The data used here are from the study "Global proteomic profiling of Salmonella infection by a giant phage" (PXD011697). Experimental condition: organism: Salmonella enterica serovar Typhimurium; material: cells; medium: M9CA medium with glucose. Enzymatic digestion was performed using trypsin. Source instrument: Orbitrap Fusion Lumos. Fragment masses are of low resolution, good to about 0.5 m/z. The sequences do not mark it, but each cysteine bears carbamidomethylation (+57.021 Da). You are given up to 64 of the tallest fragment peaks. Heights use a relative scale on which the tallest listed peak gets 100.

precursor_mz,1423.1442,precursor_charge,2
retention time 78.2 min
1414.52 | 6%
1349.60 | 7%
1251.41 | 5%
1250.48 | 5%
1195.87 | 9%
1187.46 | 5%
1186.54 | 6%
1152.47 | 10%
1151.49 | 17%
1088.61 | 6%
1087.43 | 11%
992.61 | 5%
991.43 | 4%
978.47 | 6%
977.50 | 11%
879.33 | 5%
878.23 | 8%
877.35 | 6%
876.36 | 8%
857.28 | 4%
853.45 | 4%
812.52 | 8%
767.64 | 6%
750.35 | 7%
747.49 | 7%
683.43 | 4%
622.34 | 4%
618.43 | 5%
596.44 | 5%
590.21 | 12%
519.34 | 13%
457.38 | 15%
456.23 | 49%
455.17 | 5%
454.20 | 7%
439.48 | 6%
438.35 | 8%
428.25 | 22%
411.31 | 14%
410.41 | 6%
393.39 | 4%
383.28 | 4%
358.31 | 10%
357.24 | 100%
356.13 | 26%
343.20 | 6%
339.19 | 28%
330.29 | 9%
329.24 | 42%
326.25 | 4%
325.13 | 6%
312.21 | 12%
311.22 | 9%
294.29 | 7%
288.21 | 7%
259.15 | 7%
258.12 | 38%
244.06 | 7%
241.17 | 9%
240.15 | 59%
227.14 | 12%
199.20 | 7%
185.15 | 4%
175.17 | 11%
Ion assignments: 175.17: y1, 288.21: y2, 747.49: y7, 876.36: y8, 991.43: y9, 1151.49: y10, 1250.48: y11, 1195.87: y20++, 258.12: b3, 357.24: b4, 240.15: b3-H2O, 339.19: b4-H2O, 329.24: a4, 428.25: a5, 456.23: b5 or y4, 358.31: b4 isotope, 1152.47: y10 isotope
Rank 1: GSLVVPEEYACQVYVCDESGM[+15.9949]PALR (prob. 90%)
Mods: oxidation on M21
Precursor error: -1.1 ppm
Explained intensity: 55%
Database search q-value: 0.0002